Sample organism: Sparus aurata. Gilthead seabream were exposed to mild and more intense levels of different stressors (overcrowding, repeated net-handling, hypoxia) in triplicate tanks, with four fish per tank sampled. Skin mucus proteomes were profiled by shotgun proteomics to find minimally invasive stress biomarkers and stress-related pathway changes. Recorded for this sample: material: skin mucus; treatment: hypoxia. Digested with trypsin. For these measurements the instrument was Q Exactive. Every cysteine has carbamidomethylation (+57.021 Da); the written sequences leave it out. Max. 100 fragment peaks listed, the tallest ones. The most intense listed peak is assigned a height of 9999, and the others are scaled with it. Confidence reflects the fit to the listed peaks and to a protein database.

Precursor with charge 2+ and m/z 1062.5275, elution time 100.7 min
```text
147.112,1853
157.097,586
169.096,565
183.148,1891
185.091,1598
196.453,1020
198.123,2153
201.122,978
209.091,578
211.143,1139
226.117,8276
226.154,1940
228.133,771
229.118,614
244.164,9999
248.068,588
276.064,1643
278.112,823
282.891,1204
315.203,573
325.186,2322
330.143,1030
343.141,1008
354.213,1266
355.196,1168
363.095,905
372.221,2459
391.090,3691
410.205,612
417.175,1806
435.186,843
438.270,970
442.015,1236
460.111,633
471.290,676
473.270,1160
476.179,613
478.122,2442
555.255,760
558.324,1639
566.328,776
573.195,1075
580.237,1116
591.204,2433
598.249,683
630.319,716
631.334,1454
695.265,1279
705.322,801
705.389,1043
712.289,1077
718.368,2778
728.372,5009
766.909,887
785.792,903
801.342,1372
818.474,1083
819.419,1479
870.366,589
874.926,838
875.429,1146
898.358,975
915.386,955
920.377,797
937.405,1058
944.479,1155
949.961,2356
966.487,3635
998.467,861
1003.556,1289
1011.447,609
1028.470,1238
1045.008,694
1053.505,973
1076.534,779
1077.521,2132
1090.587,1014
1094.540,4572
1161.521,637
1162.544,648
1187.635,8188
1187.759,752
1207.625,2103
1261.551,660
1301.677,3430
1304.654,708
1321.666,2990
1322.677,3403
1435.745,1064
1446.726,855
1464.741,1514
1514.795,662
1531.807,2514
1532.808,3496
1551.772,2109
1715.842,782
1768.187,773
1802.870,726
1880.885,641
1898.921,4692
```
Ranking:
1. PQPSYSYNPSGQLFSVQPK (confident)
Mods: none | Chemical formula: C97H142N24O30 | Intensity explained: 43% | Bonds covered: 15 of 18
Peak annotations: y1 at 147.112, y2 at 244.164, y3 at 372.221, y4 at 471.290, y5 at 558.324, y6 at 705.389, y7 at 818.474, y9 at 1003.556, y10 at 1090.587, y11 at 1187.635, y12 at 1301.677, y13 at 1464.741, y14 at 1551.772, y17 at 1898.921, y17++ at 949.961, b2 at 226.117, b4 at 410.205, b8 at 937.405, b17 at 1880.885, y2-H2O at 226.154, y3-H2O at 354.213, y3-NH3 at 355.196, y13-H2O at 1446.726, b2-NH3 at 209.091, b5-H2O at 555.255, b8-NH3 at 920.377, a2 at 198.123, p-H2O++ at 1053.505, internal-VQP at 325.186, internal-PSYS at 435.186, internal-PSYSY at 598.249, internal-PSGQLF at 630.319, internal-PSYSYN at 712.289